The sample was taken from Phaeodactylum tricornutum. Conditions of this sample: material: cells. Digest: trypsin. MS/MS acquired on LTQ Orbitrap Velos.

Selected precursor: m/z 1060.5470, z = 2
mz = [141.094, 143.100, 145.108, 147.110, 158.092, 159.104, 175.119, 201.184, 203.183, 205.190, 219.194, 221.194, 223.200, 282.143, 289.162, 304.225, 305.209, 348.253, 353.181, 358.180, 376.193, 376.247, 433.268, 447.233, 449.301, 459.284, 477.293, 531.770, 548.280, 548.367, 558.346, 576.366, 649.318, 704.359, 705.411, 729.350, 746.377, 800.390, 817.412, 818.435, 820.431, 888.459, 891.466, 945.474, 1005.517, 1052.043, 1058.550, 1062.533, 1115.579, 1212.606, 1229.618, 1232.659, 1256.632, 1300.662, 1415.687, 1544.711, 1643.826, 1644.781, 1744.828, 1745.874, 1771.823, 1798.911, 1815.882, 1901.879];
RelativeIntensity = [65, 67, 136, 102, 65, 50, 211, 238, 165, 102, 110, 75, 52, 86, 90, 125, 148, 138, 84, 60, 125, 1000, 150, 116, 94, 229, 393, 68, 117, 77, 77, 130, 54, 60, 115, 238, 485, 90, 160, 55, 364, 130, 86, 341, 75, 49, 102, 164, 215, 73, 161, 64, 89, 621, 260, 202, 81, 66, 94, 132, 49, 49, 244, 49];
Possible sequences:
1. (itraq8)-ATVEDANGLGAAPTTASGGR, 0.99
Formula: C80[13C]7H146N27[15N]O33
Calculated monoisotopic mass: 2119.0812 Da
Mass error: -0.8 ppm
Bonds covered: 18 of 19
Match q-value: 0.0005
From protein: Mucin-associated surface protein (MASP1, B7G1A2)
Location: 542-561
Species: Phaeodactylum tricornutum
Precursor neutral mass: 2119.079 Da
Labelled peaks:
| m/z | ion |
|---|---|
| 158.09 | y1-NH3 |
| 175.12 | y1 |
| 289.16 | y3 |
| 348.25 | a1 |
| 358.18 | y4-H2O |
| 376.19 | y4 |
| 376.25 | b1 |
| 447.23 | y5 |
| 449.30 | a2 |
| 459.28 | b2-H2O |
| 477.29 | b2 |
| 548.28 | y6 |
| 548.37 | a3 |
| 558.35 | b3-H2O |
| 576.37 | b3 |
| 649.32 | y7 |
| 705.41 | b4 |
| 729.35 | y8-NH3 |
| 746.38 | y8 |
| 800.39 | y9-NH3 |
| 817.41 | y9 |
| 820.43 | b5 |
| 888.46 | y10 |
| 891.47 | b6 |
| 945.47 | y11 |
| 1005.52 | b7 |
| 1052.04 | precursor-NH3^2 |
| 1058.55 | y12 |
| 1062.53 | b8 |
| 1115.58 | y13 |
| 1212.61 | y14-NH3 |
| 1229.62 | y14 |
| 1232.66 | b10 |
| 1300.66 | y15 |
| 1415.69 | y16 |
| 1544.71 | y17 |
| 1643.83 | y18 |
| 1744.83 | y19 |